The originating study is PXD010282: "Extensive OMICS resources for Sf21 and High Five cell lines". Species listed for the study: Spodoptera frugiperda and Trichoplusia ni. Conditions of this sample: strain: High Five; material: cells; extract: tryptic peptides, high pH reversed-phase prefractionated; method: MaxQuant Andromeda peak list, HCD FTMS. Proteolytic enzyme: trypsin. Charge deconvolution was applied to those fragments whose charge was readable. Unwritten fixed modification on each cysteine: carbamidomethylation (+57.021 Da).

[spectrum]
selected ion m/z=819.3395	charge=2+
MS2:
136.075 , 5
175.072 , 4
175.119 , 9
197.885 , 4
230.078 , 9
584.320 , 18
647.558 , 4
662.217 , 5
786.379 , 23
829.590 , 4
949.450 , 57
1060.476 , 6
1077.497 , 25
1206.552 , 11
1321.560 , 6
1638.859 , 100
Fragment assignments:
175.119 y1 +R
584.320 y4 +YFV
786.379 y6 +SD
949.450 y7 +Y
1077.497 y8 +Q
1206.552 y9 +E
1321.560 y10 +D
1060.476 y8-NH3
175.072 a2
230.078 int ND
136.075 imm. Y
Possible peptides:
* DSNDEQYSDYFVR - confident
Modifications: none | Elemental formula: C70H96N18O28 | Theoretical neutral mass: 1636.6641 Da | Error: +0.2 ppm | Cleavages seen: 7 of 12 | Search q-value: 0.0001 | Protein: G patch domain-containing protein 4 (LOC113504118, A0A7E5WNW7) | Location: 100-112 | Organism: Trichoplusia ni | Order taken from the database: D1-N3, S8-D9, Y10-V12